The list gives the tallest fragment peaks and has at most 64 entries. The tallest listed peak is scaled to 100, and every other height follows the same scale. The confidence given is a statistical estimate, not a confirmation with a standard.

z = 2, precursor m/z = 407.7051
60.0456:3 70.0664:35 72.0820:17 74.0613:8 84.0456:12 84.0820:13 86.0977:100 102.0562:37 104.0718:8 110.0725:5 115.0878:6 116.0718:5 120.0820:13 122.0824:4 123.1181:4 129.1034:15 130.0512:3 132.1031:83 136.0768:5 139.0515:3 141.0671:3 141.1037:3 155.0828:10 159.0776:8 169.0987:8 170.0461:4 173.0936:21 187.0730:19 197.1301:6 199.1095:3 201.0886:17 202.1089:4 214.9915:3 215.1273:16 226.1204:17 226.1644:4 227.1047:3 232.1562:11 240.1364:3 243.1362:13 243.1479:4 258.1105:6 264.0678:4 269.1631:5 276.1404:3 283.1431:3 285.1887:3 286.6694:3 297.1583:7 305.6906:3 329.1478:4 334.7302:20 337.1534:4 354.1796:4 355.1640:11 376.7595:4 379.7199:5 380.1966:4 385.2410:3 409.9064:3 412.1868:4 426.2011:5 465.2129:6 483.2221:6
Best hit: AEAGPAGEL
Estimated confidence: 55%
Lower-ranked matches: EAGPAGELA, 30%; EQPAQEL, 10%
More than one peptide fits the precursor and some of the fragments.
Fragment matches under the best match: 70.0664 imm. P | 84.0456 imm. E-H2O | 86.0977 imm. L/I | 102.0562 imm. E | 132.1031 y1 | 141.1037 PA-CO internal | 155.0828 GP internal | 159.0776 GE-CO internal | 169.0987 PA internal | 173.0936 a2 | 187.0730 GE internal | 201.0886 b2 | 226.1204 AGP internal | 243.1362 y2-H2O | 258.1105 EAG internal | 283.1431 GPAG internal | 297.1583 AGPA internal | 329.1478 b4 | 355.1640 EAGP internal | 426.2011 b5

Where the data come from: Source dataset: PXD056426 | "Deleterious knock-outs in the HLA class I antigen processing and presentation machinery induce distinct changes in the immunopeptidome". Sample source (organism): Homo sapiens. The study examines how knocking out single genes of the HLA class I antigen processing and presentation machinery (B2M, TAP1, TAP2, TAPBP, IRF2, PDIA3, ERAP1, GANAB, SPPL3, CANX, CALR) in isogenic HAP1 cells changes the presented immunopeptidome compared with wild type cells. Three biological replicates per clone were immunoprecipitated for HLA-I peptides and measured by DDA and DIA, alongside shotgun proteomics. Sample details: strain: HAP1; material: cultured cells; extract: HLA class I immunopeptides (W6/32 immunoprecipitation). The peptides were analyzed without enzymatic digestion. Instrument: Q Exactive HF, HCD.